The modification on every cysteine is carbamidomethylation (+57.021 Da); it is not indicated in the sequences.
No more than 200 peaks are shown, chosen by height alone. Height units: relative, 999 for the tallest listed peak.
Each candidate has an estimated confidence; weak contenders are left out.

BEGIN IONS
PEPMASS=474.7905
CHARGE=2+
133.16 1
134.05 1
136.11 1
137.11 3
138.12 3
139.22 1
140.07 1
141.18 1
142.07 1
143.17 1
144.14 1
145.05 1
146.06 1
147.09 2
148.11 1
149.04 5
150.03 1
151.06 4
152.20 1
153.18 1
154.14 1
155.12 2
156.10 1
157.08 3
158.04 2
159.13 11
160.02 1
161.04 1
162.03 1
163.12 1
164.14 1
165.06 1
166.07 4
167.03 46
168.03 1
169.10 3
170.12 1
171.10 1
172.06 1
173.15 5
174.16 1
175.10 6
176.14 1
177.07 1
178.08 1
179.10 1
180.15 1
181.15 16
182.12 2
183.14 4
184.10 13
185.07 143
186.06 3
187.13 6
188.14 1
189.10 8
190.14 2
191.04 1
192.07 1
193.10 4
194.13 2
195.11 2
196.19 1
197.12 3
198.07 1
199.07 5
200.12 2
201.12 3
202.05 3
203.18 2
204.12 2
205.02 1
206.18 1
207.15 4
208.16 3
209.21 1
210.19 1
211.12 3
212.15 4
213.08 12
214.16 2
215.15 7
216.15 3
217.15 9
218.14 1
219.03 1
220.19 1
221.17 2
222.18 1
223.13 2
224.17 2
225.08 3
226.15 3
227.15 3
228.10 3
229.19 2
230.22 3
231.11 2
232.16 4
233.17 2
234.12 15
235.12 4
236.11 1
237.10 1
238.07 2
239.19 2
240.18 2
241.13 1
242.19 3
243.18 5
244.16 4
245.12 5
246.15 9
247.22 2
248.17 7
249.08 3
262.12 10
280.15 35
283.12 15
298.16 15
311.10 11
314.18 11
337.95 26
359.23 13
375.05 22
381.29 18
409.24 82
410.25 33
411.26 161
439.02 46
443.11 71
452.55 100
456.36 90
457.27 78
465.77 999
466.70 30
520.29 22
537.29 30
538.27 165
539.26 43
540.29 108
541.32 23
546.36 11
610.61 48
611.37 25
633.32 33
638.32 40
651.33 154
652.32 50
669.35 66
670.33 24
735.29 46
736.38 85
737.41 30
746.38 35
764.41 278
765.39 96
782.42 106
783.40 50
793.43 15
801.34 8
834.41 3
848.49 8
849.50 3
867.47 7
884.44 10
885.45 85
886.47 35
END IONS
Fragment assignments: y1 +R[Label:13C(6)15N(4)] at 185.07; y3 +LL at 411.26; y4 +E at 540.29; y5 +E at 669.35; y6 +L at 782.42; b3 +R[Label:13C(6)15N(4)]LE at 409.24; b4 +E at 538.27; b5 +L at 651.33; b6 +L at 764.41; y1-H2O at 167.03; b4-H2O at 520.29; b5-H2O at 633.32; b6-H2O at 746.38; a6 at 736.38; parent-H2O²⁺ at 465.77; b4 13C at 539.26; y4 13C at 541.32; y5 13C at 670.33; y6 13C at 783.40
Possible identities:
1. R[Label:13C(6)15N(4)]LEELLR[Label:13C(6)15N(4)] - 99%
Modifications: a heavy SILAC label on R1 and a heavy SILAC label on R7
Elemental formula: C28[13C]12H73N5[15N]8O12
Bonds covered: 6 of 6
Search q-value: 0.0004
Order not shown by the fragments: none

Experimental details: This one is from Homo sapiens. The sample: strain: 293T; material: cell lysate; extract: streptavidin affinity purification. Proteins were subjected to digestion with trypsin. Run on LTQ Orbitrap Velos. Fragment masses are of low resolution, good to about 0.5 m/z.